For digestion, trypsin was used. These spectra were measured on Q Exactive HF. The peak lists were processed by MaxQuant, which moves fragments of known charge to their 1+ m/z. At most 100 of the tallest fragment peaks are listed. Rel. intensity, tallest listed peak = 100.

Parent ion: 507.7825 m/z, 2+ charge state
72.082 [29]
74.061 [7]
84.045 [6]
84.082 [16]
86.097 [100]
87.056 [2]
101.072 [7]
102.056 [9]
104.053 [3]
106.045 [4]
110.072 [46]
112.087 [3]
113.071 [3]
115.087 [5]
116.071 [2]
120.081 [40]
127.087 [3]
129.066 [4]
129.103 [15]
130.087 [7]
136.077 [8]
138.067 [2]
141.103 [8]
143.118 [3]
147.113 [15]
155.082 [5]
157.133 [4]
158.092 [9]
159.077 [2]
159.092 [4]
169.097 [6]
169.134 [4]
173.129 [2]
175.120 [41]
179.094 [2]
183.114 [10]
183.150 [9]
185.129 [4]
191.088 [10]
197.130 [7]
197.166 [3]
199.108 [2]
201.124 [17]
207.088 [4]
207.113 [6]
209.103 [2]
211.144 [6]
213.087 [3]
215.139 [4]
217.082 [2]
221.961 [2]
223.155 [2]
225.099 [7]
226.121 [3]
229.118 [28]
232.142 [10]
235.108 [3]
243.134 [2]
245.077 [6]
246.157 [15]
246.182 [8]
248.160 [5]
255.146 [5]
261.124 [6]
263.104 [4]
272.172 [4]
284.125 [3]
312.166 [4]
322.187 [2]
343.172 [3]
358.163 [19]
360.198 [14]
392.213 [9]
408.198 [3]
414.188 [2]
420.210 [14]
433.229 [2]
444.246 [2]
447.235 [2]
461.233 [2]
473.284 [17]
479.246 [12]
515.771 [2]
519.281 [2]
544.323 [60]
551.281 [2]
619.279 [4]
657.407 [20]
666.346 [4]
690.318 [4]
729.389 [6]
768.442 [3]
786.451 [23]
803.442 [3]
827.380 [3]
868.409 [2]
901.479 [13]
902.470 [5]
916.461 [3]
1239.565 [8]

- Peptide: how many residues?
  9 residues.

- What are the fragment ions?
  {"175.12": "y1", "232.14": "y2", "360.20": "y3", "473.28": "y4", "544.32": "y5", "657.41": "y6", "786.45": "y7", "901.48": "y8", "229.12": "b2", "358.16": "b3", "158.09": "y1-NH3", "343.17": "y3-NH3", "768.44": "y7-H2O", "201.12": "a2", "157.13": "int(IA-CO)", "185.13": "int(IA)", "215.14": "int(EI-CO)", "217.08": "int(DE-CO)", "243.13": "int(EI)", "245.08": "int(DE)", "84.05": "immonium E-H2O", "86.10": "immonium L/I", "101.07": "immonium Q", "102.06": "immonium E", "112.09": "immonium R-NH3"}

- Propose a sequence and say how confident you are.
  LDEIALQGR, 99%